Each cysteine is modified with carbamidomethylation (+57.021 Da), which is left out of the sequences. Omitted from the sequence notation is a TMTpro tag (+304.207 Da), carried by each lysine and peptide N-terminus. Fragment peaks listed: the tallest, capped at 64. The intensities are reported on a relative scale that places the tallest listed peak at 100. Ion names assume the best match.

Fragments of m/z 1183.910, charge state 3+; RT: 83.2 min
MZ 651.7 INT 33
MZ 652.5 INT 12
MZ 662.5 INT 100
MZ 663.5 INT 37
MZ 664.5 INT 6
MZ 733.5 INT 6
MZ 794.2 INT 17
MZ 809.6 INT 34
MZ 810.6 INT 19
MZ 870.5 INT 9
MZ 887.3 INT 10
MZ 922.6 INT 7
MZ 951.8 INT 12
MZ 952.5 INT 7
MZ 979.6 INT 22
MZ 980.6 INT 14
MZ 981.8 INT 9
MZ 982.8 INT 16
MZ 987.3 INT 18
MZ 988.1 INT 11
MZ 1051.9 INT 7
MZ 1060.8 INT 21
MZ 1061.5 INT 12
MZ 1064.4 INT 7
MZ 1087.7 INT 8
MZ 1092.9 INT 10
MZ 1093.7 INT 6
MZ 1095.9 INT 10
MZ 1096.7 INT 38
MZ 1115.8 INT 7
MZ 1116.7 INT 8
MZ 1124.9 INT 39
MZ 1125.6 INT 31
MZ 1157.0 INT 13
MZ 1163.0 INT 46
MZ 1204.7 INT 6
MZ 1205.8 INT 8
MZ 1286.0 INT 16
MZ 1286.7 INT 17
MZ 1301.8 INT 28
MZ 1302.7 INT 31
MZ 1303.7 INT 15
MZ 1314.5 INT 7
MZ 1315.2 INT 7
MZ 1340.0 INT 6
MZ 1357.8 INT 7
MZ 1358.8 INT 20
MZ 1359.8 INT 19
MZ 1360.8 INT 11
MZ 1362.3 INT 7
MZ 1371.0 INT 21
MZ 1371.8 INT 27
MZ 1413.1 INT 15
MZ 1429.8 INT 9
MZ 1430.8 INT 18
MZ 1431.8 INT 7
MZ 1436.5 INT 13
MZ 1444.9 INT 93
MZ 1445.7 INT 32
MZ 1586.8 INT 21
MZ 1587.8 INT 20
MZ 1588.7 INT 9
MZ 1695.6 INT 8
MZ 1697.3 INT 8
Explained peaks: 662.5 -> y4+, 809.6 -> y5+ +F, 922.6 -> y6+ +L, 979.6 -> y7+ +G, 1204.7 -> y9+ +PQ, 1301.8 -> y10+ +P, 651.7 -> y10++, 1358.8 -> y11+ +G, 1429.8 -> y12+ +A, 733.5 -> b4+, 870.5 -> b5+ +H, 1096.7 -> b17++, 1124.9 -> b18++ +G, 1286.0 -> b21++ +PPQ, 1314.5 -> b22++ +G, 1371.0 -> b23++ +L, 1444.9 -> b24++ +F, 1087.7 -> b17-H2O++, 1362.3 -> b23-H2O++, 663.5 -> y4+ isotope, 810.6 -> y5+ isotope, 980.6 -> y7+ isotope, 1359.8 -> y11+ isotope
Shortlist:
1) GELEHSQQ[+0.9840]EEDGEEAM[+15.9949]AGPPQGLFPGGK (prob. 45%)
2) GELEHSQ[+0.9840]QEEDGEEAM[+15.9949]AGPPQGLFPGGK (prob. 45%)
Same sequence; the site is what is uncertain.

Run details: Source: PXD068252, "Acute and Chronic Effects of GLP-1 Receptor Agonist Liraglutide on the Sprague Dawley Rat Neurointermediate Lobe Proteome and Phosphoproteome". The sample comes from Rattus norvegicus. The sample: material: neurointermediate lobe of pituitary; strain: Sprague Dawley; fraction: 12. Proteins were subjected to digestion with trypsin. MS/MS on Orbitrap Fusion Lumos, fragmentation by CID. The fragment scans are low resolution (about ±0.5 m/z).